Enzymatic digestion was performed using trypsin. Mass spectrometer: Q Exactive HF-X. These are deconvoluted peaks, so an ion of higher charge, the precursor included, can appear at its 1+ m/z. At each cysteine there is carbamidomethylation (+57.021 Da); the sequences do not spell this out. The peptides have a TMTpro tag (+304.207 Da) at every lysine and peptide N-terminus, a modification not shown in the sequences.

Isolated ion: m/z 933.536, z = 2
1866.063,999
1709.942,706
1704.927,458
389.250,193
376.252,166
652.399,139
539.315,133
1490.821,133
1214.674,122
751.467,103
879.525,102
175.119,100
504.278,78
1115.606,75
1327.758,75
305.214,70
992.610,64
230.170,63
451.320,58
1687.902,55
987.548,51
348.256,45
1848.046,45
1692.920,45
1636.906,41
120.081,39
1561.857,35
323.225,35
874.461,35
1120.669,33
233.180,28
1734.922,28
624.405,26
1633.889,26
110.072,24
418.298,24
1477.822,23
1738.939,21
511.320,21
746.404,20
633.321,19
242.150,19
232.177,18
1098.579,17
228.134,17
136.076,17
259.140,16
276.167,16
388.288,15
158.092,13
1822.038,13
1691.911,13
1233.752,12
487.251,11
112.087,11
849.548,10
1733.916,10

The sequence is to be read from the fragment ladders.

Precursor: m/z 933.536; charge: 2+; neutral mass: 1865.057 Da.

Series: y; read from: C-terminus; start: water plus a proton (19.018):
y1 175.119: +156.101 = R
y2 276.167: +101.048 = T
y3 389.250: +113.083 = L/I
y4 504.278: +115.028 = D
y5 633.321: +129.043 = E
y6 746.404: +113.083 = L/I
y7 874.461: +128.057 = Q
y8 987.548: +113.087 = L/I
y9 1115.606: +128.058 = Q
y10 1214.674: +99.068 = V
y11 1327.758: +113.084 = L/I
y12 1490.821: +163.063 = Y
What remains between the final y ion and the whole peptide (MH+)? 375.24 = A with the terminal +304.21

b ladder as read from the N-terminus, with a proton (1.007) as the base:
b1 376.252: +375.245 = A with the terminal +304.21
b2 539.315: +163.063 = Y
b3 652.399: +113.084 = L/I
b4 751.467: +99.068 = V
b5 879.525: +128.058 = Q
b6 992.610: +113.085 = L/I
b7 1120.669: +128.059 = Q
b8 1233.752: +113.083 = L/I
b10 1477.822: +244.070 = a gap that may be D + E, or M(+15.99) + P (this step gives no order)
(MH+ - H2O) less the final b ion: 370.23 = a stretch that the mass alone does not identify

Peptide match AYIVQLQIEDLTR; calc. mass 1865.058 Da. Caveat: nothing in these steps tells L from I.

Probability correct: 99%
Labelled peaks: y1 = 175.119 | y2 = 276.167 | y3 = 389.250 | y4 = 504.278 | y5 = 633.321 | y6 = 746.404 | y7 = 874.461 | y8 = 987.548 | y9 = 1115.606 | y10 = 1214.674 | y11 = 1327.758 | y12 = 1490.821 | b1 = 376.252 | b2 = 539.315 | b3 = 652.399 | b4 = 751.467 | b5 = 879.525 | b6 = 992.610 | b7 = 1120.669 | b8 = 1233.752 | b10 = 1477.822 | y1-NH3 = 158.092 | y2-NH3 = 259.140 | y4-NH3 = 487.251 | y9-NH3 = 1098.579 | a1 = 348.256 | a2 = 511.320 | a3 = 624.405 | precursor = 1866.063 | immonium R-NH3 = 112.087 | immonium Y = 136.076 | whole tag = 305.214